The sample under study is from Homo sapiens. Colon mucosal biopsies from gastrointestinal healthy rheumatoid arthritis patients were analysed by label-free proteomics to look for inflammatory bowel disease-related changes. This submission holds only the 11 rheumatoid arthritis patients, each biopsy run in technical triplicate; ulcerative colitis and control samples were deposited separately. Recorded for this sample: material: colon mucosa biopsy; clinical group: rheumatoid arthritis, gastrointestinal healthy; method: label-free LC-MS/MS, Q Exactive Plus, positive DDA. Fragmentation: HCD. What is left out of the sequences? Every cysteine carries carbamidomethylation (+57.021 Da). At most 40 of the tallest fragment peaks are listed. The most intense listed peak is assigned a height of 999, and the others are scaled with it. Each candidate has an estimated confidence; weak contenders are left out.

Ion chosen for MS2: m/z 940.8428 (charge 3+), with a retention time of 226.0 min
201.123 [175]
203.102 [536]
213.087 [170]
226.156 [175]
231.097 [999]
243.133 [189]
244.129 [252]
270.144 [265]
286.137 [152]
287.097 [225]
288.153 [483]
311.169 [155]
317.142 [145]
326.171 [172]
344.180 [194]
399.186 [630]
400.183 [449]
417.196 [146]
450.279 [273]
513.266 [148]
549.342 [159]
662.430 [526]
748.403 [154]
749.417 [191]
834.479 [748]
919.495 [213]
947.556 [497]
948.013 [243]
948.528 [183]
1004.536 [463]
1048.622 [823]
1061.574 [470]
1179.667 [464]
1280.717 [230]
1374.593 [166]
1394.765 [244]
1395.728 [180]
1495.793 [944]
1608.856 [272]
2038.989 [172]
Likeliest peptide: (ac)-IKSVTELNGDIITNTMTLGDIVFKR
Confidence: confident
Mods: acetylation on the N-terminus | Calculated monoisotopic mass: 2819.5103 Da | Bonds covered: 12 of 24 | Protein: Fatty acid-binding protein, liver (FABP1, P07148) | Protein's organism: Homo sapiens | Measured neutral mass: 2819.507 Da | Residues whose order the peaks leave open: I1-L7, N8-I11, G19-D20, F23-R25
Identified fragments: 450.279 y3 | 549.342 y4 | 662.430 y5 | 834.479 y7 | 947.556 y8 | 1048.622 y9 | 1179.667 y10 | 1280.717 y11 | 1394.765 y12 | 1495.793 y13 | 748.403 y13++ | 1608.856 y14 | 1004.536 y18++ | 201.123 int VT | 203.102 int TE-CO | 213.087 int TE-H2O | 231.097 int TE | 243.133 int EL | 270.144 int SVT-H2O | 286.137 int GDI | 287.097 int NGD | 288.153 int SVT | 326.171 int TEL-H2O | 344.180 int TEL | 400.183 int LNGD | 417.196 int SVTE